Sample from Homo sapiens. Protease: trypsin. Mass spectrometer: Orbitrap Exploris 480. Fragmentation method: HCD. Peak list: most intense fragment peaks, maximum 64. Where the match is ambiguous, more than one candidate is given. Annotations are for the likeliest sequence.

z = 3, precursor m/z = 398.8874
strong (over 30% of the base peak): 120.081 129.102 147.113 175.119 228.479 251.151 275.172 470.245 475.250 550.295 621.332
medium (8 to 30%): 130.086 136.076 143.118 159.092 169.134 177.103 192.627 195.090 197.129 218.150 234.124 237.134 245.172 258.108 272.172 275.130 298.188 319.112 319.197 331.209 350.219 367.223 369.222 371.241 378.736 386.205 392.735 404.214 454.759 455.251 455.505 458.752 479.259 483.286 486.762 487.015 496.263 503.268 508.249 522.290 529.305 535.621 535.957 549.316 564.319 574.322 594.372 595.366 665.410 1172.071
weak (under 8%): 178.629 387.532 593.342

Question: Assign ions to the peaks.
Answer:
ion	m/z
y1-H2O	129.102
y5	475.250
b6	621.332
y1	147.113
y3	275.172
b2	251.151
b5	550.295
y1-NH3	130.086
y6	574.322
y4	404.214
b3	350.219
y4-H2O	386.205
internal AEG	258.108
b4	479.259
y2	218.150
a6	593.342

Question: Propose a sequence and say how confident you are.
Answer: LHVEAAVAEGAK - 0.99

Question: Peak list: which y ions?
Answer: y1, y2, y3, y4, y5 and y6.

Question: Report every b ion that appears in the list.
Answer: b2, b3, b4, b5 and b6.

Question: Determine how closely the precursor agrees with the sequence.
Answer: A theoretical m/z of 398.8874 puts the error at -0.1 ppm.